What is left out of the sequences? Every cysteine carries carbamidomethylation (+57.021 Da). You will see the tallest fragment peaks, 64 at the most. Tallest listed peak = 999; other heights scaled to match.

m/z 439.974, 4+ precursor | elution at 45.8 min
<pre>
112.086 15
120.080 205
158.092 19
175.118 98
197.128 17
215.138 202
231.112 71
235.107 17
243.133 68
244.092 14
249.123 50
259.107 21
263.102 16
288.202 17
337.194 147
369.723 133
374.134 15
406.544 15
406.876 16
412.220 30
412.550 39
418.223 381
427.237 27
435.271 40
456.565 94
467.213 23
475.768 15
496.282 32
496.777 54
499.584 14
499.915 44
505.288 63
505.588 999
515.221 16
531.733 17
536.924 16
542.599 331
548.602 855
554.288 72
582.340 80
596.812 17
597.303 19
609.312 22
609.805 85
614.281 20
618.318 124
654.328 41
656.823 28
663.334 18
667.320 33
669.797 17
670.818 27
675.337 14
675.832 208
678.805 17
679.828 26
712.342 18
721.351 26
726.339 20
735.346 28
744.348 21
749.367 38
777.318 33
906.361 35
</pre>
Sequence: LEFDQDRDRFFLR (99%)
Modified residues: none
Formula: C79H117N23O23
Monoisotopic mass: 1755.8693 Da
Matched intensity: 77%
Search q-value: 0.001
Precursor neutral mass: 1755.867 Da
Annotation: y1+ +R (175.12) | y2+ +L (288.20) | y3+ +F (435.27) | y4+ +F (582.34) | y5++ +R (369.72) | y6++ +D (427.24) | y7++ +R (505.29) | y7+++ (337.19) | y9+++ +QD (418.22) | y10+++ +D (456.57) | y11+++ +F (505.59) | y12+++ +E (548.60) | b2+ +LE (243.13) | b11++ (735.35) | y1-NH3+ (158.09) | y7-H2O++ (496.28) | y7-NH3++ (496.78) | y8-NH3++ (554.29) | y9-NH3++ (618.32) | y10-H2O++ (675.34) | y10-NH3++ (675.83) | y11-NH3++ (749.37) | b11-H2O++ (726.34) | a2+ (215.14) | int FD-CO (235.11) | int DQ (244.09) | int FD (263.10) | int DQDR (515.22) | imm(R-NH3) (112.09) | imm(F) (120.08)

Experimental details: Species of origin: Saccharomyces cerevisiae. FLAG-purified SWI/SNF with 29N59 nucleosomes and Gal4-VP16, BS3 crosslinked, TCA precipitated, reduced, alkylated, trypsin digested, C18 desalted, strong cation exchange fractionated; LTQ Orbitrap Elite; pLink and Nexus crosslink search. Sample details: material: purified SWI/SNF complex bound to nucleosomes; treatment: BS3 crosslinking; dose: 115 uM BS3; time: 2 h crosslinking. Proteins were digested with trypsin. Measured on LTQ Orbitrap Elite (HCD).